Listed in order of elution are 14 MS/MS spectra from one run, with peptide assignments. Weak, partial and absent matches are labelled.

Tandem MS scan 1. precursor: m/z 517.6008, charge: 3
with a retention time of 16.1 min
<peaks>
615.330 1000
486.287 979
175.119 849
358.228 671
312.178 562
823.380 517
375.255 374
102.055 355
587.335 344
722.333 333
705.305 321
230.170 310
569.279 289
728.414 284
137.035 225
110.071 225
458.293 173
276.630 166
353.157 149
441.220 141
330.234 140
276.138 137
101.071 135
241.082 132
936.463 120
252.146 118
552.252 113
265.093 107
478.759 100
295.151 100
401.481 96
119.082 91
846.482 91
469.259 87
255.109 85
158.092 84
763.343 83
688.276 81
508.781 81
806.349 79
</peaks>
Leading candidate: (+229.16)-QQELTH(+15.99)QEHR (90%)
Molecular formula: C61[13C]4H104N21[15N]O22 | Precursor mass error: +0.4 ppm | Cleavages seen: 9 of 9 | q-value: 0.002
Explained peaks: [(101.071, "imm(Q)"), (102.055, "imm(E)"), (110.071, "imm(H)"), (158.092, "y1-17"), (175.119, "y1"), (230.170, "cleaved tag"), (255.109, "TH(+15.99) internal"), (276.138, "y4-18^2"), (276.630, "y4-17^2"), (295.151, "y2-17"), (312.178, "y2"), (330.234, "a1"), (353.157, "y5-17^2"), (358.228, "b1"), (441.220, "y3"), (458.293, "a2"), (469.259, "b2-17"), (486.287, "b2"), (552.252, "y4-17"), (569.279, "y4"), (587.335, "a3"), (615.330, "b3"), (705.305, "y5-17"), (722.333, "y5"), (728.414, "b4"), (806.349, "y6-17"), (823.380, "y6"), (936.463, "y7")]

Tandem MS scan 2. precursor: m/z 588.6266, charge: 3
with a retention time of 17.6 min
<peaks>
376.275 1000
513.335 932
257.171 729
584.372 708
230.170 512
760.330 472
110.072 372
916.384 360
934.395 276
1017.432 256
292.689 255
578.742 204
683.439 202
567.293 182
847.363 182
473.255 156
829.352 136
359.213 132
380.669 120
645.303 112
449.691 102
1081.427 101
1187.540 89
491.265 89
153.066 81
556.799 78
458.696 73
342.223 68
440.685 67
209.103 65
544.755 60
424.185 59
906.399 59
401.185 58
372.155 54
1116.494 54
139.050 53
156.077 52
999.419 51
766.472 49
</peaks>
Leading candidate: (+229.16)-ENN(+0.98)GDSSM(+15.99)VAHK(+229.16) (95%)
Molecular formula: C66[13C]8H120N18[15N]2O27S | Precursor mass error: +1.0 ppm | Cleavages seen: 10 of 11 | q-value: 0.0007
Explained peaks: [(110.072, "imm(H)"), (209.103, "AH internal"), (230.170, "cleaved tag"), (257.171, "y2^2"), (292.689, "y3^2"), (342.223, "y4^2"), (359.213, "b1"), (376.275, "y1"), (473.255, "b2"), (513.335, "y2"), (567.293, "precursor-64^3"), (584.372, "y3"), (645.303, "b4"), (683.439, "y4"), (760.330, "b5"), (766.472, "y5-64"), (829.352, "b6-18"), (847.363, "b6"), (906.399, "a7"), (916.384, "b7-18"), (934.395, "b7"), (1017.432, "b8-64"), (1081.427, "b8"), (1116.494, "b9-64"), (1187.540, "b10-64")]

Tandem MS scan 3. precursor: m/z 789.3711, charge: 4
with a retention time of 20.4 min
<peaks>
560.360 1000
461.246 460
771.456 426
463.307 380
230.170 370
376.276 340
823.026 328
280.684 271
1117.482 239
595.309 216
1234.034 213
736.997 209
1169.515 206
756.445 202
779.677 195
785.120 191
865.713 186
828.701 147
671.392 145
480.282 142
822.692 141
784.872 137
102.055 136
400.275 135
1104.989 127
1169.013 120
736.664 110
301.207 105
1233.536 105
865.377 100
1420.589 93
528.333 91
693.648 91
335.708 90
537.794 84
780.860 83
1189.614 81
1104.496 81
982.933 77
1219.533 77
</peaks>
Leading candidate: (+229.16)-K(+229.16)AGEDDDEREC(+57.02)GEEEEEQ(+0.98)PSK(+229.16) (25%); (+229.16)-K(+229.16)AGEDDDEREC(+57.02)GEEEEEQPSK(+229.16) as its M+1 isotope (10%)
Explained peaks for the first candidate: [(102.055, "imm(E)"), (230.170, "cleaved tag"), (280.684, "y3^2"), (376.276, "y1"), (463.307, "y2"), (480.282, "b5^2"), (537.794, "b6^2"), (560.360, "y3"), (595.309, "b7^2"), (671.392, "y4-18"), (693.648, "b14^3"), (736.664, "b15^3"), (736.997, "b15^3 M+1"), (779.677, "b16^3"), (784.872, "precursor-18^4"), (785.120, "precursor-17^4"), (822.692, "b17^3"), (823.026, "b17^3 M+1"), (865.713, "b18^3"), (1104.496, "b15^2"), (1104.989, "b15^2 M+1"), (1169.013, "b16^2"), (1169.515, "b16^2 M+1"), (1189.614, "b7"), (1233.536, "b17^2"), (1234.034, "b17^2 M+1")]

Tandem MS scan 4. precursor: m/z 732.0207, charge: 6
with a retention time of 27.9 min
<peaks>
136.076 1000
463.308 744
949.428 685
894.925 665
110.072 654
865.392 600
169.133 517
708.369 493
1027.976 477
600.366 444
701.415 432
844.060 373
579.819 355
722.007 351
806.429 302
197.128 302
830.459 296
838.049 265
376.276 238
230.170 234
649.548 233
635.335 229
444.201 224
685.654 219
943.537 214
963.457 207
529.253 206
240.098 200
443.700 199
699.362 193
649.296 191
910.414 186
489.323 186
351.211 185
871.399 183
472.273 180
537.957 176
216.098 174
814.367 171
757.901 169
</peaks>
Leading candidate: (+229.16)-STEETGDARPETAVDHEHM(+15.99)TATYPVEQSQLETHSK(+229.16) as its M+1 isotope (80%); (+229.16)-STEETGDARPETAVDHEH(+15.99)MTATYPVEQSQLETHSK(+229.16) as its M+1 isotope (10%)
Explained peaks for the first candidate: [(110.072, "imm(H)"), (136.076, "imm(Y)"), (169.133, "PV-28 internal"), (197.128, "PV internal"), (216.098, "QS internal"), (230.170, "cleaved tag"), (351.211, "y4^2"), (376.276, "y1"), (463.308, "y2"), (472.273, "y6^2"), (537.957, "y12^3"), (579.819, "y8^2"), (600.366, "y3"), (635.335, "y9-17^2"), (685.654, "b17^3"), (699.362, "y10-18^2"), (701.415, "y4"), (708.369, "y10^2"), (757.901, "y11^2"), (806.429, "y12^2"), (830.459, "y5"), (871.399, "b22^3"), (894.925, "b15^2"), (943.537, "y6"), (949.428, "b7"), (963.457, "b16^2"), (1027.976, "b17^2")]

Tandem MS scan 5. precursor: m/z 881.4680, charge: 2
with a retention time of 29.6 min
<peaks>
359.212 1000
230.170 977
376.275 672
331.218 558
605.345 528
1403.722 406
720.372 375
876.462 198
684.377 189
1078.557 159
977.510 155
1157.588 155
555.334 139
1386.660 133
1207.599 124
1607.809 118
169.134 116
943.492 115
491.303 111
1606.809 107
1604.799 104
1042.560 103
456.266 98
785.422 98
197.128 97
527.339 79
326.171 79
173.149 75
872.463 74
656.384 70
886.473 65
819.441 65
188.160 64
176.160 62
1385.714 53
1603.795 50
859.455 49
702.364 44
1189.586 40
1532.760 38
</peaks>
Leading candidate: (+229.16)-EPVETTGVN(+0.98)NDK(+229.16) (99%)
Molecular formula: C69[13C]8H126N16[15N]2O28 | Precursor mass error: +0.9 ppm | Cleavages seen: 11 of 11 | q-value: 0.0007
Explained peaks: [(169.134, "PV-28 internal"), (197.128, "PV internal"), (230.170, "cleaved tag"), (326.171, "PVE internal"), (331.218, "a1"), (359.212, "b1"), (376.275, "y1"), (456.266, "b2"), (491.303, "y2"), (527.339, "a3"), (555.334, "b3"), (605.345, "y3"), (656.384, "a4"), (684.377, "b4"), (702.364, "y11^2"), (720.372, "y4"), (785.422, "b5"), (819.441, "y5"), (872.463, "precursor-18^2"), (876.462, "y6"), (886.473, "b6"), (943.492, "b7"), (977.510, "y7"), (1042.560, "b8"), (1078.557, "y8"), (1157.588, "b9"), (1189.586, "y9-18"), (1207.599, "y9"), (1385.714, "y11-18"), (1386.660, "b11"), (1403.722, "y11")]

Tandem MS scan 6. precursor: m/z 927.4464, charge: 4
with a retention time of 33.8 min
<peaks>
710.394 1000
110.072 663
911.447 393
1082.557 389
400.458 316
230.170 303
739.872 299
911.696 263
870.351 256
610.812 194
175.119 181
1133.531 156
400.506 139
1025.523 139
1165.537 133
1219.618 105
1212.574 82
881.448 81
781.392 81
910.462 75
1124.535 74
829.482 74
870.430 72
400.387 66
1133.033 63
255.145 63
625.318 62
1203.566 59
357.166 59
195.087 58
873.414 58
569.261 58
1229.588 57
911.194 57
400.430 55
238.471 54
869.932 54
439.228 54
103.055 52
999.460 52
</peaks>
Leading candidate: (+229.16)-STSENK(+229.16)EEDM(+15.99)LSGTETDASHGLSDPNLNPR as its M+1 isotope (60%)
Explained peaks: [(110.072, "imm(H)"), (175.119, "y1"), (195.087, "HG internal"), (230.170, "cleaved tag"), (255.145, "y2-17"), (439.228, "PNLN internal"), (710.394, "y6"), (739.872, "b9^2"), (869.932, "b11^2"), (870.430, "b11^2 M+1"), (911.194, "precursor-64^4"), (911.447, "precursor-64^4 M+1"), (911.696, "precursor-64^4 M+2"), (999.460, "b24^3"), (1082.557, "y10"), (1219.618, "y11")]

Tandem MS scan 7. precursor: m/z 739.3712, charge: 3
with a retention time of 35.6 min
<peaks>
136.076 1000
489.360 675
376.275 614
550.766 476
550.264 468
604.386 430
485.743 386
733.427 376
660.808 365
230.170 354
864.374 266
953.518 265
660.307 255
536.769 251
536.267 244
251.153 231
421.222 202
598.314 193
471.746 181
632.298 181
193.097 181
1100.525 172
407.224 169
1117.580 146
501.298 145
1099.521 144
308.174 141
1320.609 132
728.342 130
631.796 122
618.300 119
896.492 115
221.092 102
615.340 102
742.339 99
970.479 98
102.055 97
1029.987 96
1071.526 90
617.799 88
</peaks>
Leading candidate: (+229.16)-RDNPEEEYGYEDLK(+229.16) as its M+1 isotope (99%)
Molecular formula: C91[13C]8H149N21[15N]2O34 | Cleavages seen: 11 of 13 | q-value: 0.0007
Explained peaks: [(102.055, "imm(E)"), (136.076, "imm(Y)"), (193.097, "YG-28 internal"), (221.092, "YG internal"), (230.170, "cleaved tag"), (251.153, "b2^2"), (308.174, "b3^2"), (376.275, "y1"), (421.222, "b5^2"), (485.743, "b6^2"), (489.360, "y2"), (501.298, "b2"), (550.264, "b7^2"), (550.766, "b7^2 M+1"), (598.314, "b3-17"), (604.386, "y3"), (615.340, "b3"), (631.796, "b8^2"), (632.298, "b8^2 M+1"), (660.307, "b9^2"), (660.808, "b9^2 M+1"), (733.427, "y4"), (896.492, "y5"), (953.518, "y6"), (970.479, "b6"), (1071.526, "a7"), (1099.521, "b7"), (1100.525, "b7 M+1")]

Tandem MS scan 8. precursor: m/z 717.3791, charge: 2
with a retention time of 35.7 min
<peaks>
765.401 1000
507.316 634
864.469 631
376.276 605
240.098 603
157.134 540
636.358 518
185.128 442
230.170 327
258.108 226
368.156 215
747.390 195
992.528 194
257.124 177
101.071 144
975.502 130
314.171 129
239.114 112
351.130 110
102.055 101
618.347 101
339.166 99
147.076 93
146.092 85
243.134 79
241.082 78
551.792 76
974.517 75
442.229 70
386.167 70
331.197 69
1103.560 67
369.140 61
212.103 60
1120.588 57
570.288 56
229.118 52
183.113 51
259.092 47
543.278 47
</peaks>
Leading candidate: ALEQQVEEMK(+229.16) (99%)
Molecular formula: C58[13C]4H105N14[15N]O21S | Precursor mass error: +0.1 ppm | Cleavages seen: 8 of 9 | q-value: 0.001
Explained peaks: [(101.071, "imm(Q)"), (102.055, "imm(E)"), (157.134, "a2"), (185.128, "b2"), (229.118, "VE internal"), (230.170, "cleaved tag"), (240.098, "EQ-18 internal"), (241.082, "EE-18 internal"), (243.134, "LE internal"), (257.124, "QQ internal"), (258.108, "EQ internal"), (259.092, "EE internal"), (314.171, "b3"), (368.156, "EQQ-18 internal"), (376.276, "y1"), (386.167, "EQQ internal"), (442.229, "b4"), (507.316, "y2"), (551.792, "y7-18^2"), (570.288, "b5"), (618.347, "y3-18"), (636.358, "y3"), (747.390, "y4-18"), (765.401, "y4"), (864.469, "y5"), (974.517, "y6-18"), (975.502, "y6-17"), (992.528, "y6"), (1103.560, "y7-17"), (1120.588, "y7")]

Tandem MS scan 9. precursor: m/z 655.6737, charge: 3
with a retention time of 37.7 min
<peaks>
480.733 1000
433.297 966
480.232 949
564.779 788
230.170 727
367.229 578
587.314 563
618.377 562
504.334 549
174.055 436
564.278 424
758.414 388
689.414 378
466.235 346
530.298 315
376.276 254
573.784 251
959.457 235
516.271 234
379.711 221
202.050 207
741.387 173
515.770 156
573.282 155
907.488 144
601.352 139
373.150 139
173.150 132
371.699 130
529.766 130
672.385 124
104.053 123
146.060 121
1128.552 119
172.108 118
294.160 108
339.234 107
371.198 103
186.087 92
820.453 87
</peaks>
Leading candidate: (+229.16)-HYGPGW(+31.99)VSMANAGK(+229.16) (90%)
Molecular formula: C82[13C]8H135N21[15N]2O24S | Precursor mass error: +0.6 ppm | Cleavages seen: 12 of 13 | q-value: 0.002
Explained peaks: [(104.053, "imm(M)"), (186.087, "AN internal"), (230.170, "cleaved tag"), (294.160, "b3^2"), (339.234, "a1"), (367.229, "b1"), (371.198, "b5^2"), (373.150, "PGW(+31.99) internal"), (376.276, "y1"), (433.297, "y2"), (480.232, "b6^2"), (480.733, "b6^2 M+1"), (504.334, "y3"), (529.766, "b7^2"), (530.298, "b2"), (564.278, "b8-18^2"), (573.282, "b8^2"), (587.314, "b3"), (601.352, "y4-17"), (618.377, "y4"), (672.385, "y5-17"), (689.414, "y5"), (741.387, "b5"), (820.453, "y6"), (907.488, "y7"), (959.457, "b6")]

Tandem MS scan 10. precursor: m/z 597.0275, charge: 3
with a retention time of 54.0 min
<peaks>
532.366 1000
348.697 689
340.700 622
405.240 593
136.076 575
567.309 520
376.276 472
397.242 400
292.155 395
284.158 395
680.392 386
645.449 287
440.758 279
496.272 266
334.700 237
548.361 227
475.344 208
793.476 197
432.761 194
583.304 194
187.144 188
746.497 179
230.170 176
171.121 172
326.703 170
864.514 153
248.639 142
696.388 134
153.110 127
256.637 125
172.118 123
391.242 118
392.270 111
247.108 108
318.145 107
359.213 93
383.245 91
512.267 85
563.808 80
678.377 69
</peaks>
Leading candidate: none found

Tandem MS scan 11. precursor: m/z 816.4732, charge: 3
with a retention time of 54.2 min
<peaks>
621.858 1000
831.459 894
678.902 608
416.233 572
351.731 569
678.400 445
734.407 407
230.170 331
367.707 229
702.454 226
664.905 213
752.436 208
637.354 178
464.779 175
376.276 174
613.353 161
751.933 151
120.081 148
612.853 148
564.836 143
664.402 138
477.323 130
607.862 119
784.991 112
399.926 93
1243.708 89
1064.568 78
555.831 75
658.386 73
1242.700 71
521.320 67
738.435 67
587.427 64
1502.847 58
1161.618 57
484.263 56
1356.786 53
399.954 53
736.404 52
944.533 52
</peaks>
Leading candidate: (+229.16)-K(+229.16)DPELSNIFLPPC(+57.02)TK(+229.16) as its M+1 isotope (99%)
Molecular formula: C103[13C]12H187N22[15N]3O30S | Cleavages seen: 13 of 14 | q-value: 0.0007
Explained peaks: [(120.081, "imm(F)"), (230.170, "cleaved tag"), (351.731, "b2^2"), (367.707, "y4^2"), (376.276, "y1"), (416.233, "y5^2"), (464.779, "b4^2"), (477.323, "y2"), (521.320, "b5^2"), (555.831, "b6-18^2"), (564.836, "b6^2"), (587.427, "b1"), (612.853, "b7-18^2"), (613.353, "b7-18^2 M+1"), (621.858, "b7^2"), (637.354, "y3"), (678.400, "b8^2"), (678.902, "b8^2 M+1"), (702.454, "b2"), (734.407, "y4"), (751.933, "b9^2"), (752.436, "b9^2 M+1"), (831.459, "y5"), (1242.700, "b7"), (1243.708, "b7 M+1")]

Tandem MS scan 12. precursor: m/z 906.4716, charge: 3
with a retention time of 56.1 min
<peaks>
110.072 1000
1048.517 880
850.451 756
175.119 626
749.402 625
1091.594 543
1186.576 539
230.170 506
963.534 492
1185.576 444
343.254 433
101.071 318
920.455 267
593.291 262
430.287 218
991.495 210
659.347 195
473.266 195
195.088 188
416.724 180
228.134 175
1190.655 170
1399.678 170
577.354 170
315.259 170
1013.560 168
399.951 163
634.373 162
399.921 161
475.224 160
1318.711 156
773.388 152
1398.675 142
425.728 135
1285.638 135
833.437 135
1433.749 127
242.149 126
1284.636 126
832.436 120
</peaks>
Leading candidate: (+229.16)-LSFGDTLQVQNVHGAFNALGGADR as its M+1 isotope (75%); (+229.16)-LSFGDTLQVQN(+0.98)VHGAFNALGGADR (15%)
Explained peaks for the first candidate: [(101.071, "imm(Q)"), (110.072, "imm(H)"), (175.119, "y1"), (195.088, "HG internal"), (228.134, "QV internal"), (230.170, "cleaved tag"), (242.149, "LQ internal"), (315.259, "a1"), (343.254, "b1"), (430.287, "b2"), (475.224, "y5"), (577.354, "b3"), (593.291, "y12^2"), (634.373, "b4"), (659.347, "y7"), (749.402, "b5"), (773.388, "y8"), (832.436, "b6-18"), (833.437, "b6-18 M+1"), (850.451, "b6"), (920.455, "y9"), (963.534, "b7"), (991.495, "y10"), (1048.517, "y11"), (1091.594, "b8"), (1185.576, "y12"), (1186.576, "y12 M+1"), (1190.655, "b9"), (1284.636, "y13"), (1285.638, "y13 M+1"), (1318.711, "b10"), (1398.675, "y14"), (1399.678, "y14 M+1")]

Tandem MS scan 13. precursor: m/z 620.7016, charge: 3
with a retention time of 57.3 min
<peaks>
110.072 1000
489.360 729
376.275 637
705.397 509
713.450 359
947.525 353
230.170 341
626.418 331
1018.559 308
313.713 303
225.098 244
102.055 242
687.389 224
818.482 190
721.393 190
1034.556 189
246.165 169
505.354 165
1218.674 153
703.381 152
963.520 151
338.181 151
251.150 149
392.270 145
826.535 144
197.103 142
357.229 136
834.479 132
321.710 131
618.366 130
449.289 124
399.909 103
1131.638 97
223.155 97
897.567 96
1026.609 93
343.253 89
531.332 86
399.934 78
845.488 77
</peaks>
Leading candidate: no reliable match

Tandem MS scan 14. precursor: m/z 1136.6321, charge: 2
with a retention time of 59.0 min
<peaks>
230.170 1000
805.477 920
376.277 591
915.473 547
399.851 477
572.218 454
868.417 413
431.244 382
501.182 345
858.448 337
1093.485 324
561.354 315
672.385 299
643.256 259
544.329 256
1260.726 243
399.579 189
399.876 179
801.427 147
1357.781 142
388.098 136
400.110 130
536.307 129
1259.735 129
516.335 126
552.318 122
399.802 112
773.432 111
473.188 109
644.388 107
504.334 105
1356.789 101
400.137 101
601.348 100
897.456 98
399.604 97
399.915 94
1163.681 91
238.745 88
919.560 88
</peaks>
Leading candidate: (+229.16)-SNIGAEGGPPPFLPFGQK(+229.16) as its M+1 isotope (99%)
Molecular formula: C100[13C]8H165N23[15N]2O28 | Cleavages seen: 12 of 17 | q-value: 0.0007
Explained peaks: [(230.170, "cleaved tag"), (376.277, "y1"), (431.244, "b2"), (504.334, "y2"), (516.335, "a3"), (544.329, "b3"), (552.318, "PPPFL internal"), (561.354, "y3"), (601.348, "b4"), (644.388, "a5"), (672.385, "b5"), (773.432, "a6"), (801.427, "b6"), (805.477, "y5"), (858.448, "b7"), (897.456, "b8-18"), (915.473, "b8"), (1259.735, "y9"), (1356.789, "y10"), (1357.781, "y10 M+1")]

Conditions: Sample: Rattus norvegicus. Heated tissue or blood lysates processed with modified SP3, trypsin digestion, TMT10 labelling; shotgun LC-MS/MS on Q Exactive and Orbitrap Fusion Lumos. Enzyme: trypsin. Tandem mass spectra were obtained by HCD.